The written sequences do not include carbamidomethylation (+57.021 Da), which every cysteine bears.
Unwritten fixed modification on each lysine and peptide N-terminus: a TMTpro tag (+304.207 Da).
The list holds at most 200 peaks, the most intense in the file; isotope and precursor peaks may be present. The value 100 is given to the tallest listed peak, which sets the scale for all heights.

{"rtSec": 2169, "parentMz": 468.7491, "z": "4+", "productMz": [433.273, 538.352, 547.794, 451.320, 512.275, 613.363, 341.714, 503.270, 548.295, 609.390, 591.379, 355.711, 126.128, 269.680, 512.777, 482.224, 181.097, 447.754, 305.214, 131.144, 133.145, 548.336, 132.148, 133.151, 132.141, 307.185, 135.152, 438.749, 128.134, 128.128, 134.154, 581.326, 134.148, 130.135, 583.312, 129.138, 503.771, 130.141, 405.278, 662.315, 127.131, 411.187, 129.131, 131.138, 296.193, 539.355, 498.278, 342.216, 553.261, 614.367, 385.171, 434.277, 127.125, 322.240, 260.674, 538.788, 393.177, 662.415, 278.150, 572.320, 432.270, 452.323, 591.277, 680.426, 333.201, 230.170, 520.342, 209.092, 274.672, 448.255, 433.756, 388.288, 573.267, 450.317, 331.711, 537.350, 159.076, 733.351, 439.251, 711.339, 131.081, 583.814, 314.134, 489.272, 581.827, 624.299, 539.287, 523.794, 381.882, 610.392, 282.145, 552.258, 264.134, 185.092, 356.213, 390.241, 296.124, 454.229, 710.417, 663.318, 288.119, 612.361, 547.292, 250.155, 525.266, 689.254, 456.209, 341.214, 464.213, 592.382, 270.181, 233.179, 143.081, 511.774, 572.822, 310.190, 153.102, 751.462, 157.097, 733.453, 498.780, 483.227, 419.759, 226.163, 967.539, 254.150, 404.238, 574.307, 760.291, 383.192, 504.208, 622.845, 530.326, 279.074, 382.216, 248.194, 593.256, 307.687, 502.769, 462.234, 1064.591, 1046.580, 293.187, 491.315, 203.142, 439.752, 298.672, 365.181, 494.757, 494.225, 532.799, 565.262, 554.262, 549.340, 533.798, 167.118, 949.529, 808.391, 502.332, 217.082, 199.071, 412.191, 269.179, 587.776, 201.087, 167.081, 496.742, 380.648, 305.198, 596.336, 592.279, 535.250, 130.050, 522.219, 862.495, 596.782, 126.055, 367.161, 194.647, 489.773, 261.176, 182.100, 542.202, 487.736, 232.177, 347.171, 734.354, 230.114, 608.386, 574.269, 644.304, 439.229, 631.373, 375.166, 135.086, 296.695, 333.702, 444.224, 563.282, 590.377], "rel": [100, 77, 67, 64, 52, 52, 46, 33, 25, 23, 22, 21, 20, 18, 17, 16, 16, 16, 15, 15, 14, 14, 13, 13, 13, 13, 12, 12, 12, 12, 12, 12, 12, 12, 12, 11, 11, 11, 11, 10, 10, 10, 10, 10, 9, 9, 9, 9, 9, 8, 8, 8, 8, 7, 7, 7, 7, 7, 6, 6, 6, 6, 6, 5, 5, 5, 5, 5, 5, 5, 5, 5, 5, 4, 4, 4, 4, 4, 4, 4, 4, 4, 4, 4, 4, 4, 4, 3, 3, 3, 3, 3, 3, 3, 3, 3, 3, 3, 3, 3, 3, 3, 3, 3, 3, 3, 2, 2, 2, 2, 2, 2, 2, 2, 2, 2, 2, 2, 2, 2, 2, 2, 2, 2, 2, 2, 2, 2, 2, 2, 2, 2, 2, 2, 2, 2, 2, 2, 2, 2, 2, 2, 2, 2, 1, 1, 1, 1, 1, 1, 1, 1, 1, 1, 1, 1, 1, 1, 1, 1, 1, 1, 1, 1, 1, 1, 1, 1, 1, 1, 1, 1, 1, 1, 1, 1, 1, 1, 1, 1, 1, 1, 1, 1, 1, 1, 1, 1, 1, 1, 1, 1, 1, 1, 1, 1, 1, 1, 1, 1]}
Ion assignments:
451.320 y1
226.163 y1++
538.352 y2
269.680 y2++
609.390 y3
305.198 y3++
680.426 y4
751.462 y5
967.539 y7
1064.591 y8
532.799 y8++
581.326 y9++
433.273 b1
530.326 b2
711.339 b3
808.391 b4
520.342 y2-H2O
260.674 y2-H2O++
591.379 y3-H2O
296.193 y3-H2O++
662.415 y4-H2O
331.711 y4-H2O++
733.453 y5-H2O
862.495 y6-H2O
949.529 y7-H2O
1046.580 y8-H2O
523.794 y8-H2O++
572.320 y9-H2O++
622.845 y10-H3PO4++
613.363 b3-H3PO4
710.417 b4-H3PO4
405.278 a1
502.332 a2
131.081 int AS-CO
143.081 int AA
157.097 int PS-CO
159.076 int AS
167.081 int PS-H2O
185.092 int PS
199.071 int SE-H2O
201.087 int EA
217.082 int SE
230.114 int AAS
264.134 int PPS-H2O
279.074 int PT(+79.97)
282.145 int PPS
288.119 int SEA
296.124 int PSE-H2O
314.134 int PSE
385.171 int PSEA
411.187 int PPSE
456.209 int PSEAA
482.224 int PPSEA
553.261 int PPSEAA
689.254 int PT(+79.97)PPSE
305.214 intact tag
126.128 reporter ion
127.125 reporter ion
127.131 reporter ion
128.128 reporter ion
128.134 reporter ion
129.131 reporter ion
129.138 reporter ion
130.135 reporter ion
130.141 reporter ion
131.138 reporter ion
131.144 reporter ion
132.141 reporter ion
132.148 reporter ion
133.145 reporter ion
133.151 reporter ion
134.148 reporter ion
134.154 reporter ion
135.152 reporter ion
261.176 y2-H2O++ iso1
270.181 y2++ iso1
296.695 y3-H2O++ iso1
412.191 int PPSE iso1
434.277 b1 iso1
452.323 y1 iso1
483.227 int PPSEA iso1
539.355 y2 iso1
554.262 int PPSEAA iso1
572.822 y9-H2O++ iso1
581.827 y9++ iso1
592.382 y3-H2O iso1
610.392 y3 iso1
614.367 b3-H3PO4 iso1
Shortlist: {"QPT(+79.97)PPSEAAASK": "99%"}
Modifications: phosphorylation on T3
Chemical formula: C66[13C]14H133N16[15N]4O28P
Calculated mass: 1870.9687 Da
Precursor mass error: -0.7 ppm
From protein: Kinectin (KTN1, Q86UP2)
Measured neutral mass: 1870.967 Da
Order not fixed by the main ion series: S6-E7

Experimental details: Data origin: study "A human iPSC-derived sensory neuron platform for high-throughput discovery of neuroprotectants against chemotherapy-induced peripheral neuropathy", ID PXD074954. Biological source: Homo sapiens. The sample: run type: fraction series; extract: Fe-NTA phosphopeptide enrichment; fraction: 2. Digestion: trypsin. Note that the data were acquired on Orbitrap Ascend with HCD fragmentation.